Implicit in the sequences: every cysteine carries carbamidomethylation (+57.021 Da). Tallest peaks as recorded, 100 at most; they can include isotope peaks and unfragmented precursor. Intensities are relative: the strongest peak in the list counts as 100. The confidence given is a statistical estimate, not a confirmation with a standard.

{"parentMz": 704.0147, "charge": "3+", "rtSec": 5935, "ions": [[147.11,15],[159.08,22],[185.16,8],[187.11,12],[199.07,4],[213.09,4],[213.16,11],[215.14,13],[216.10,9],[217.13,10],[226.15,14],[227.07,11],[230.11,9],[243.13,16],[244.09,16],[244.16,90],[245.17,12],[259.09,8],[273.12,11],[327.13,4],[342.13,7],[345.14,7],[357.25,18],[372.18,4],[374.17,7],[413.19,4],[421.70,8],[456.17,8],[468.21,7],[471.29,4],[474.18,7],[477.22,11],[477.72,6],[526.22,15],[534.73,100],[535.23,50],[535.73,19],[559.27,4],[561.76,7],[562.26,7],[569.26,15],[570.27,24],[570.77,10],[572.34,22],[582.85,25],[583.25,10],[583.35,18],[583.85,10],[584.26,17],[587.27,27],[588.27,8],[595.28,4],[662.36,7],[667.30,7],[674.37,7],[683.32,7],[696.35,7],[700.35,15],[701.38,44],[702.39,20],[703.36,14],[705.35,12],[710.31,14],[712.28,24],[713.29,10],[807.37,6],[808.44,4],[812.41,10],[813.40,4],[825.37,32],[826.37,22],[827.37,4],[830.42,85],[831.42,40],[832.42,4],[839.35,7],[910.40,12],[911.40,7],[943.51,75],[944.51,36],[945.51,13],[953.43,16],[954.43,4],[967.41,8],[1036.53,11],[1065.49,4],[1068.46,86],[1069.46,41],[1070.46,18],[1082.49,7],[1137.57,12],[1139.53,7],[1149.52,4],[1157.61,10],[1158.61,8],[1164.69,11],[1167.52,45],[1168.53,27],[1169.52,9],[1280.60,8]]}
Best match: TGAESHELQDVLEETNIPK, 0.99
Mods: none
Formula: C89H144N24O35
Precursor mass error: -0.2 ppm
Explained intensity: 74%
Protein: Lon protease homolog, mitochondrial (LONP1, P36776)
Protein positions: 339-357
Organism: Homo sapiens
Precursor neutral mass: 2109.022 Da
Order not fixed by the main ion series: T1-G2, E4-H6
Assigned peaks: y1 at 147.11, y2 at 244.16, y3 at 357.25, y4 at 471.29, y5 at 572.34, y6 at 701.38, y7 at 830.42, y8 at 943.51, y10 at 1157.61, b2 at 159.08, b3 at 230.11, b6 at 583.25, b7 at 712.28, b8 at 825.37, b8++ at 413.19, b9 at 953.43, b9++ at 477.22, b10 at 1068.46, b10++ at 534.73, b11 at 1167.52, b11++ at 584.26, b12 at 1280.60, y2-H2O at 226.15, y7-H2O at 812.41, y7-NH3 at 813.40, b9-H2O++ at 468.21, b10-NH3++ at 526.22, b11-H2O at 1149.52, a11 at 1139.53, int. VL-CO at 185.16, int. VL at 213.16, int. EL-CO at 215.14, int. TN at 216.10, int. EL at 243.13, int. QD at 244.09, int. EE at 259.09, int. ETN-H2O at 327.13, int. ETN at 345.14, int. LEE at 372.18, int. EETN at 474.18, y2 13C at 245.17, b9++ 13C at 477.72, b10++ 13C at 535.23, b10++ 13C2 at 535.73, y6 13C at 702.39, b7 13C at 713.29, b8 13C at 826.37, b8 13C2 at 827.37, y7 13C at 831.42, y7 13C2 at 832.42, y8 13C at 944.51, y8 13C2 at 945.51, b9 13C at 954.43, b10 13C at 1069.46, b10 13C2 at 1070.46, y10 13C at 1158.61, b11 13C at 1168.53

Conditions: This one is from Homo sapiens. Experimental condition: strain: K562; treatment: none (nuclear proteome); extract: nuclear extract, FASP digest; method: label-free, SAX fractionation; fraction: SAX pH 3. Fragmented using HCD.